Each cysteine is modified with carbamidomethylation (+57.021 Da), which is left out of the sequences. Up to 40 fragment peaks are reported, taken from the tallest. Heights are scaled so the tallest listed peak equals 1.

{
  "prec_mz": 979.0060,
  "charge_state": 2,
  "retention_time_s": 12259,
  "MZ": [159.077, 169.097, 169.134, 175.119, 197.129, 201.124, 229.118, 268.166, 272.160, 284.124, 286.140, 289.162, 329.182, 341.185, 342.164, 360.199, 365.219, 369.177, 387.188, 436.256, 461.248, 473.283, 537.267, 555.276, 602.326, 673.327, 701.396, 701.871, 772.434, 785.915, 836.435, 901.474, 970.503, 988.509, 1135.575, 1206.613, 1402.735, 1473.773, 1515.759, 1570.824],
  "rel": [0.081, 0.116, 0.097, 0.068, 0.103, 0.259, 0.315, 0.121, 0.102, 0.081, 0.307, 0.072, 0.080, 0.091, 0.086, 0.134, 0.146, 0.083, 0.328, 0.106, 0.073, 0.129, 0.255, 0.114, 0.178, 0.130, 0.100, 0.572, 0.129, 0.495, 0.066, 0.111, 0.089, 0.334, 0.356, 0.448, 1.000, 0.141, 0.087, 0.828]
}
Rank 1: DLGTPAPVAFSEAVELANR
Probability correct: 0.99
Modified residues: none
Precursor error: +1.1 ppm
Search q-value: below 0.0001
Neutral mass: 1955.997 Da
Order not fixed by the main ion series: D1-L2, P7-V8
Fragment annotation:
| m/z | ion |
|---|---|
| 159.077 | int. GT |
| 169.097 | int. PA |
| 169.134 | int. PV-CO |
| 175.119 | y1 |
| 197.129 | int. PV |
| 201.124 | a2 |
| 229.118 | b2 |
| 268.166 | int. APV |
| 272.160 | int. LGT |
| 286.140 | b3 |
| 289.162 | y2 |
| 360.199 | y3 |
| 365.219 | int. PAPV |
| 369.177 | b4-H2O |
| 387.188 | b4 |
| 436.256 | int. PAPVA |
| 473.283 | y4 |
| 537.267 | b6-H2O |
| 555.276 | b6 |
| 602.326 | y5 |
| 701.396 | y6 |
| 701.871 | y13(2+) |
| 772.434 | y7 |
| 785.915 | y15(2+) |
| 836.435 | y16(2+) |
| 901.474 | y8 |
| 988.509 | y9 |
| 1135.575 | y10 |
| 1206.613 | y11 |
| 1402.735 | y13 |
| 1473.773 | y14 |
| 1570.824 | y15 |

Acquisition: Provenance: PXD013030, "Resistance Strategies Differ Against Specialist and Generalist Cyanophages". Conditions of this sample: organism: Synechococcus; treatment: cyanophage infection. Digest: trypsin. Recorded with HCD fragmentation (instrument: Q Exactive).